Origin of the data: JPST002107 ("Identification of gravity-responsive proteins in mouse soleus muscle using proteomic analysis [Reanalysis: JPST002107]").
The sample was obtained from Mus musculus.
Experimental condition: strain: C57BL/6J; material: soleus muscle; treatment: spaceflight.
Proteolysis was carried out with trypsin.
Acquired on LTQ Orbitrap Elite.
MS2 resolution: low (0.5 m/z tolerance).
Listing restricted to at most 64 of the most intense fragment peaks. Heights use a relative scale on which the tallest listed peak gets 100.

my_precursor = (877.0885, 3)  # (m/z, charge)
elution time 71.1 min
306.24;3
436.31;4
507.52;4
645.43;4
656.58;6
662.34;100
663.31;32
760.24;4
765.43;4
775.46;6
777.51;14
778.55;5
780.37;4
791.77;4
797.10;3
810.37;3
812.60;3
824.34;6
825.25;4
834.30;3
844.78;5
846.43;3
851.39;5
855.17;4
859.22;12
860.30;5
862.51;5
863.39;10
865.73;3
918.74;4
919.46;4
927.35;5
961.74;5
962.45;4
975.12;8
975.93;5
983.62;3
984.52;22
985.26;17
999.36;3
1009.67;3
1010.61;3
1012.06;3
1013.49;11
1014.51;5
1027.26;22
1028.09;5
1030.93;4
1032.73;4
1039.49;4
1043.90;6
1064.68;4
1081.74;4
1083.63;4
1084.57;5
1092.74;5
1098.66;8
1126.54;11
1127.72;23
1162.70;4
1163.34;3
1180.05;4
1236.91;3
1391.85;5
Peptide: GTFASLSELH(+57.02)C(+57.02)DKLHVDPENFR
Confidence: about even
Also possible: GTFASLSELHC(+57.02)DK(+57.02)LHVDPENFR [less likely]; GTFASLSELHC(+57.02)D(+57.02)KLHVDPENFR [less likely]
The site of the modification is ambiguous.
Observed mass: 2628.244 Da
Peak labels, assuming the first:
- b3, 306.24
- y3, 436.31
- y5, 662.34
- y5 M+1, 663.31
- y6, 777.51
- y6 M+1, 778.55
- y7-NH3, 859.22
- y7-NH3 M+1, 860.30
- y13 2+, 862.51
- y15 2+, 983.62
- b17 2+, 984.52
- y8, 1013.49
- y8 M+1, 1014.51
- y16 2+, 1027.26
- y9, 1126.54
- y19 2+, 1162.70